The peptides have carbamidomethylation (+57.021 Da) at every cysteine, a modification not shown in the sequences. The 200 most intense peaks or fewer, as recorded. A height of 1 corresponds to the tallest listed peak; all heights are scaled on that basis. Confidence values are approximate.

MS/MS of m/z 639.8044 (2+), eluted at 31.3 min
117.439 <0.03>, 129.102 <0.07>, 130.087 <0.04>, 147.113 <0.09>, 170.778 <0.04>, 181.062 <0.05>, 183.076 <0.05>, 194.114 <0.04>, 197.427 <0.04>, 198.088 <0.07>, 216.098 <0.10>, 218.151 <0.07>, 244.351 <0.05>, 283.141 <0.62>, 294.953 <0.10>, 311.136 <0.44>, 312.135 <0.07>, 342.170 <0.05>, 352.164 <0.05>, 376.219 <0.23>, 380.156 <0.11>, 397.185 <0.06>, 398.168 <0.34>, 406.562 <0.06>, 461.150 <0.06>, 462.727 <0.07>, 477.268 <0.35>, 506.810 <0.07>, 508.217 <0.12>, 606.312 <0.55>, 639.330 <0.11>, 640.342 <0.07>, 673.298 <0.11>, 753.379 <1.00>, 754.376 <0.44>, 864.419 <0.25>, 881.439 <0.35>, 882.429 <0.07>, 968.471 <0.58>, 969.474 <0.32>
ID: (pyro)-QAGASQFETSAAK
Assignment confidence: almost certain
Modified residues: cyclisation to pyroglutamate on the N-terminus
Chemical formula: C54H83N15O21
Precursor error: +4.3 ppm
Explained intensity: 85%
Backbone bonds with an ion: 9 of 12
Observed mass: 1277.594 Da
Order taken from the database: Q1-A2, G3-A4, S10-A11
Ion assignments: 129.102 is y1-H2O; 130.087 is y1-NH3; 147.113 is y1; 183.076 is b2; 198.088 is SQ-H2O internal; 216.098 is SQ internal; 218.151 is y2; 283.141 is a4; 311.136 is b4; 376.219 is y4; 380.156 is b5-H2O; 398.168 is b5; 477.268 is y5; 508.217 is b6-H2O; 606.312 is y6; 673.298 is b7; 753.379 is y7; 754.376 is y7 isotope; 864.419 is y8-NH3; 881.439 is y8; 968.471 is y9; 969.474 is y9 isotope

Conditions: The sample was prepared from Homo sapiens. The peptide ions were fragmented by HCD.